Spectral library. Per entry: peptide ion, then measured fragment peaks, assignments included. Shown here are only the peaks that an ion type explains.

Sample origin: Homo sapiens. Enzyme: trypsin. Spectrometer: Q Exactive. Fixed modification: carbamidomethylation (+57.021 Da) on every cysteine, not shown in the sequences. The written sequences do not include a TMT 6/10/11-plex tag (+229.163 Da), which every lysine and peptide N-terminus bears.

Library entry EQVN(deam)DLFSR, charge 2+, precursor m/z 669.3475
112.086	105	immonium R-17
120.081	433	immonium F
158.092	260	y1-17
175.118	579	y1
230.169	999	tag ion
245.123	188	y2-17
262.150	81	y2
331.217	179	a1
359.211	276	b1
392.192	82	y3-17
409.219	47	y3
459.276	107	a2
487.270	331	b2
505.281	45	y4-17
522.302	500	y4
558.344	104	a3
586.338	154	b3
637.328	433	y5
701.366	205	b4
735.330	62	y6-17
752.354	214	y6
788.398	78	a5
816.390	506	b5
929.473	79	b6
979.487	43	y8
Probability correct: 99%

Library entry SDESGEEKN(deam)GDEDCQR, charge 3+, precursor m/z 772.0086
112.086	142	immonium R-17
133.042	43	immonium C(cam)
157.108	76	y1-18
158.092	180	y1-17
175.119	770	y1
230.170	999	tag ion
286.151	132	y2-17
289.206	82	a1
317.202	121	b1
432.228	275	b2
446.180	48	y3-17
463.207	470	y3
533.278	42	a3
561.272	126	b3
578.234	73	y4
620.308	52	a4
648.303	73	b4
660.838	35	b8^2
705.323	73	b5
707.275	299	y5
718.349	106	b9^2
804.370	59	b11^2
834.368	78	b6
879.323	247	y7
917.407	37	b13-18^2
926.408	64	b13^2
963.409	66	b7
Probability correct: 99%

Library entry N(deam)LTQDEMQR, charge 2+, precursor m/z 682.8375
112.087	91	immonium R-17
158.092	103	y1-17
175.119	459	y1
230.170	739	tag ion
286.151	147	y2-17
303.177	54	y2
345.140	71	TQD internal
345.197	999	b1
417.191	70	y3-17
434.217	178	y3
458.224	33	LTQD internal
458.280	133	b2
474.182	35	TQDE internal
541.319	41	b3-18
545.249	46	y4-18
559.329	93	b3
563.260	437	y4
678.282	34	y5
687.388	75	b4
802.412	262	b5
806.346	34	y6
903.459	56	a6
907.394	60	y7
931.453	155	b6
1002.464	44	y8-18
1020.476	509	y8
Probability correct: 99%